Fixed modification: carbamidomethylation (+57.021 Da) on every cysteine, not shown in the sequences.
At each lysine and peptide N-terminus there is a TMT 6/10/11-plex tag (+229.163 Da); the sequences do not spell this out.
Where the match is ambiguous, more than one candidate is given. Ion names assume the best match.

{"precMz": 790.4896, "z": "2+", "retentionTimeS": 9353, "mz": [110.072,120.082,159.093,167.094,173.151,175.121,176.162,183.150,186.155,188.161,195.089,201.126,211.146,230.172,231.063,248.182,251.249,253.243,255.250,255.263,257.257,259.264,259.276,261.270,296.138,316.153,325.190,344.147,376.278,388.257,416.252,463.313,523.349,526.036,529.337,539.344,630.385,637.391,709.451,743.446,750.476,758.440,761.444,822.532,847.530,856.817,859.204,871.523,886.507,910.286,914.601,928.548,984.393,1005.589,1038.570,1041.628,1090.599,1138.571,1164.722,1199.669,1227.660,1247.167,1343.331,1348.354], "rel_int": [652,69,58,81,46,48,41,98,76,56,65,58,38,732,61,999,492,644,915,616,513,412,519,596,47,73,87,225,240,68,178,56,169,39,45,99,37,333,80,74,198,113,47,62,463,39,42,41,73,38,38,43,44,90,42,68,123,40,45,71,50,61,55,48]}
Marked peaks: W immonium at 159.093, cleaved tag at 230.172, y1 at 376.278, a1 at 388.257, b1 at 416.252, b2 at 529.337, y2 at 539.344, b3 at 630.385, y4 at 709.451, b4 at 758.440, y5 at 822.532, b5 at 871.523, b6 at 928.548, b7 at 1041.628, y8 at 1164.722
Putative peptide: WITQLGIYK
Confidence: strong, 90%
Runners-up: none found
Chemical formula: C71[13C]8H124N14[15N]2O17
Calculated mass: 1578.9539 Da
Bond coverage: 8 of 8
Measured neutral mass: 1578.965 Da
Stretches of unproven order: none

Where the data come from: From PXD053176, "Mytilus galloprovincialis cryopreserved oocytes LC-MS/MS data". The specimen is from Mytilus galloprovincialis. Sample conditions: material: oocytes; multiplexed conditions: seawater control, DMSO 1.5 M, ethylene glycol 1.5 M, each cryoprotectant with flash freezing or monitored slow freezing; fraction: 8. Peptides were produced with trypsin as the protease. The instrument used was LTQ Orbitrap Elite.